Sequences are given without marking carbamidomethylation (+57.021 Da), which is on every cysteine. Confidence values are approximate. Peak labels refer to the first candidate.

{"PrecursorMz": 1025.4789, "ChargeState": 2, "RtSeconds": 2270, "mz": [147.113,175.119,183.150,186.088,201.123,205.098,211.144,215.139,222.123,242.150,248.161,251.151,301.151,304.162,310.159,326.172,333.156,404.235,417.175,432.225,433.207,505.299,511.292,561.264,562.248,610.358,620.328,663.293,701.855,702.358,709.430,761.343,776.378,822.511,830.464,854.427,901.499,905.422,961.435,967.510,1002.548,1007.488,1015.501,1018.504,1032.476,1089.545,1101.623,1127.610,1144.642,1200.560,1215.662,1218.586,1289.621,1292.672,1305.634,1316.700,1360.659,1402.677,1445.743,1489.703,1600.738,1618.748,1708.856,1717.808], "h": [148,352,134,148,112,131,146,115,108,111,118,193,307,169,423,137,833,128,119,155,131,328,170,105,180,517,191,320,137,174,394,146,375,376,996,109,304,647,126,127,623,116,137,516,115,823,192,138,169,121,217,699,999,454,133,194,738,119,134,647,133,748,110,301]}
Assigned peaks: 175.119 -> y1 | 186.088 -> int(GQ) | 205.098 -> b2 | 215.139 -> int(LT) | 304.162 -> y2 | 333.156 -> b3 | 432.225 -> b4 | 433.207 -> y3 | 561.264 -> b5 | 562.248 -> y4 | 663.293 -> y5 | 761.343 -> b7 | 776.378 -> y6 | 905.422 -> y7 | 961.435 -> b9 | 1018.504 -> y8 | 1089.545 -> y9 | 1218.586 -> y10 | 1289.621 -> y11 | 1360.659 -> y12 | 1489.703 -> y13 | 1600.738 -> b15-NH3 | 1618.748 -> y14 | 1717.808 -> y15
Hits:
- FGQVEEAAEAIELTEEER [almost certain, 99%]
Molecular formula: C87H136N22O35
Precursor error: -5.2 ppm
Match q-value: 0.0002
Precursor neutral mass: 2048.943 Da
Order not shown by the fragments: F1-G2

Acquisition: Biological source: Pocillopora acuta. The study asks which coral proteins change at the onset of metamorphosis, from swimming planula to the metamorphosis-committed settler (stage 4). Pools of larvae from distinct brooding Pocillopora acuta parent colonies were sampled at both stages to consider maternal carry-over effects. Recorded for this sample: material: whole larvae (pool of 10); time: stage 4 settler. Digested with trypsin. Instrument and fragmentation method: Q Exactive HF, HCD.